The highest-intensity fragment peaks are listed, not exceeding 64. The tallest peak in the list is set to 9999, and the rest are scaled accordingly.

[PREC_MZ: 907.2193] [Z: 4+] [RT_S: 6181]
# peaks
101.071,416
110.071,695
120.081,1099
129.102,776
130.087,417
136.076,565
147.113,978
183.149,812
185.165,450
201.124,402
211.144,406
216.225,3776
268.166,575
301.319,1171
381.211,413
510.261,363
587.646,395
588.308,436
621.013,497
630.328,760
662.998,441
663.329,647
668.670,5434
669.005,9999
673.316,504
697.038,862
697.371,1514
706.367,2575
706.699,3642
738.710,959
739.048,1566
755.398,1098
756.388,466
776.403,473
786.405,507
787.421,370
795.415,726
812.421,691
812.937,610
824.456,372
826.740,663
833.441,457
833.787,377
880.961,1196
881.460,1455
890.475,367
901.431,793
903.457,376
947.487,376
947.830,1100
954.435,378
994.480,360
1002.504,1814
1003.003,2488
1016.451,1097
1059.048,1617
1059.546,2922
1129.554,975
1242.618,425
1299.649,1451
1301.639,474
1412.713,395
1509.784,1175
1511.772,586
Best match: VSGARMHAAYIRPGGVHQDLPLGLLDDIYEFSK (confidence 0.99)
Chemical formula: C163H253N45O47S; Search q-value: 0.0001; Species: Mus musculus; Neutral mass: 3624.848 Da; Residues whose order the peaks leave open: V1-V16, F31-S32
What each peak is:
147.11	y1
381.21	y3
510.26	y4
673.32	y5
786.41	y6
901.43	y7
1016.45	y8
1129.55	y9
1242.62	y10
1299.65	y11
1412.71	y12
1509.78	y13
755.40	y13(2+)
812.42	b16(2+)
880.96	b17(2+)
587.65	b17(3+)
630.33	b18(3+)
1002.50	b19(2+)
668.67	b19(3+)
1059.05	b20(2+)
706.37	b20(3+)
738.71	b21(3+)
776.40	b22(3+)
795.42	b23(3+)
947.49	b27(3+)
129.10	y1-H2O
130.09	y1-NH3
697.37	b13-NH3(2+)
183.15	LP-CO internal
211.14	LP internal
268.17	PLG internal
101.07	immonium Q
110.07	immonium H
120.08	immonium F
136.08	immonium Y
669.01	b19(3+) 13C
706.70	b20(3+) 13C
739.05	b21(3+) 13C
881.46	b17(2+) 13C
947.83	b27(3+) 13C
1003.00	b19(2+) 13C
1059.55	b20(2+) 13C

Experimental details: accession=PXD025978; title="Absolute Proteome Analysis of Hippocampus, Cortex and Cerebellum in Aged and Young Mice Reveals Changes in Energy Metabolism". Material from Mus musculus was analysed. Recorded for this sample: strain: C57BL/10J; extract: SDS lysate, MED FASP LysC and trypsin digest. Protein cleavage by trypsin. How were the spectra acquired? On Q Exactive HF, using HCD.